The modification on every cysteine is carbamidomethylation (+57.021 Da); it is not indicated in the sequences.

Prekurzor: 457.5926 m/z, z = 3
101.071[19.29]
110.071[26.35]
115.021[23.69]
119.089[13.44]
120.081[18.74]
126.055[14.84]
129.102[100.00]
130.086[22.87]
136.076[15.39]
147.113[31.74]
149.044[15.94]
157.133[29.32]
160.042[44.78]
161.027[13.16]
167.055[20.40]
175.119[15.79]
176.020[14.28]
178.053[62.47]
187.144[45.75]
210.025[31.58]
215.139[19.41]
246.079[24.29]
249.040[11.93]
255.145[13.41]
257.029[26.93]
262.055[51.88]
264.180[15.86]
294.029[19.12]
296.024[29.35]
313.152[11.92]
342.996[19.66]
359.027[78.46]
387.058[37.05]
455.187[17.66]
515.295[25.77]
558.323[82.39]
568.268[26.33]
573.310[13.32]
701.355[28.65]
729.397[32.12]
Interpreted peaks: 147.11 = y1; 558.32 = y6; 129.10 = y1-H2O; 130.09 = y1-NH3; 455.19 = b5-H2O; 568.27 = b6-H2O; 101.07 = a1
Peptide: QSGAELVKPGASVK, 0.60

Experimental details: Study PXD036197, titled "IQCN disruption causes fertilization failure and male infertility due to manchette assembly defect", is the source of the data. The sample is from Mus musculus. The sample: strain: C57BL/6J; material: testis; time: 8 weeks of age; extract: calmodulin immunoprecipitation eluate. The peptides result from digestion with trypsin. Mass spectrometer used: Q Exactive HF. These are deconvoluted peaks, so an ion of higher charge, the precursor included, can appear at its 1+ m/z.